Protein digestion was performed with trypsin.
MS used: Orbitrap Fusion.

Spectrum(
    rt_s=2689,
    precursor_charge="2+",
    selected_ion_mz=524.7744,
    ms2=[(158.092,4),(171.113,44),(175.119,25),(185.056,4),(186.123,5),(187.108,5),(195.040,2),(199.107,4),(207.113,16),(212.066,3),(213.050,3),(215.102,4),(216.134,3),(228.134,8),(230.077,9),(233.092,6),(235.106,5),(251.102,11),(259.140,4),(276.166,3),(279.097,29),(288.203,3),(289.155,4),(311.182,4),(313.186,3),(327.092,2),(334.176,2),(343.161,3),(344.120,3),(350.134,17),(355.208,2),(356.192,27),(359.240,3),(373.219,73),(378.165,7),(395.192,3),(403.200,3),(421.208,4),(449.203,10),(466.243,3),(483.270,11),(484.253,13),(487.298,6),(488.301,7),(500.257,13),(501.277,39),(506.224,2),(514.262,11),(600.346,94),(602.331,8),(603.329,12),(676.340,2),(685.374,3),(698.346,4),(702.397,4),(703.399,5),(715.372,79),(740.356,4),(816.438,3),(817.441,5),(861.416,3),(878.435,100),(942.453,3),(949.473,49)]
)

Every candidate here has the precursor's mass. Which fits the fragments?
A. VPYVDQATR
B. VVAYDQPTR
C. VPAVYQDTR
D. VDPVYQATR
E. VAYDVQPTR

Answer: E
Counting the matched b and y ions gives 3 for A, 6 for B, 3 for C, 4 for D and 11 for E.

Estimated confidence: 99%
Annotation:
ion	m/z
y_7	878.435
y_5	600.346
y_6	715.372
y_3	373.219
y_8	949.473
b_2	171.113
y_4	501.277
int YD	279.097
y_3-NH3	356.192
y_1	175.119
int AYD	350.134
int AY-CO	207.113
y_4-NH3	484.253
int YD-CO	251.102
y_4-H2O	483.270
b_4	449.203
int VQ	228.134
int YDV	378.165
int AY	235.106
int DV-CO	187.108
y_2-NH3	259.140
y_1-NH3	158.092
y_6-NH3	698.346
int PT	199.107
int DV	215.102
a_4	421.208
y_7-NH3	861.416
int DVQ	343.161
y_2	276.166
y_3-H2O	355.208
int YDVQ	506.224
b_3	334.176